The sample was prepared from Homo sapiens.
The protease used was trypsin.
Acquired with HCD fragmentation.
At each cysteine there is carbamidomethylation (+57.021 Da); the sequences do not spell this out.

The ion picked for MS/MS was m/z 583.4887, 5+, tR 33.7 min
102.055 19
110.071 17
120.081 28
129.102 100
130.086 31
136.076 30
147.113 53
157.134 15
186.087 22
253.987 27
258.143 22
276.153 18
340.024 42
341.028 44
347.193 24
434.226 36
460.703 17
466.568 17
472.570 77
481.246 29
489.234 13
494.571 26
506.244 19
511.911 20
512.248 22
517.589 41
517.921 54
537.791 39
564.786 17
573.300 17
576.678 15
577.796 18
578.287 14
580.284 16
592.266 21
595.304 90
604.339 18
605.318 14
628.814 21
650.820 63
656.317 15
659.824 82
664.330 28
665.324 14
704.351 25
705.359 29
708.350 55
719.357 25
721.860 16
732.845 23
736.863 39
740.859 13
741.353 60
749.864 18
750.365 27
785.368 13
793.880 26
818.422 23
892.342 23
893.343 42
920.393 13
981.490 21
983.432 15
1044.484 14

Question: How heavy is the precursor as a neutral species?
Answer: By the relation M = (m/z − 1.00728) × 5, M is 2912.407 Da.

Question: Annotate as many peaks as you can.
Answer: 147.113 y1 +K | 276.153 y2 +E | 347.193 y3 +A | 481.246 y8^2+ | 537.791 y9^2+ +L | 595.304 y10^2+ +D | 659.824 y11^2+ +E | 708.350 y12^2+ +P | 472.570 y12^3+ | 736.863 y13^2+ +G | 793.880 y14^2+ +N | 564.786 b9^2+ | 628.814 b10^2+ +Q | 664.330 b11^2+ +A | 749.864 b13^2+ +NG | 129.102 y1-18 | 130.086 y1-17 | 258.143 y2-18 | 650.820 y11-18^2+ | 785.368 y14-17^2+ | 740.859 b13-18^2+ | 741.353 b13-17^2+ | 186.087 internal QG | 102.055 immonium E | 110.071 immonium H | 120.081 immonium F | 750.365 b13^2+ M+1

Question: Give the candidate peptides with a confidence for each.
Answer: KFQGIKHECQANGPEDLNRACIAEK
Confidence in the match: 99%

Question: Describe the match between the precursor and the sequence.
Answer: theoretical_mz=583.4877; error=+1.7 ppm.

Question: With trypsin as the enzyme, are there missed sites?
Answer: 3, on the C-terminal side of K1, K6 and R19.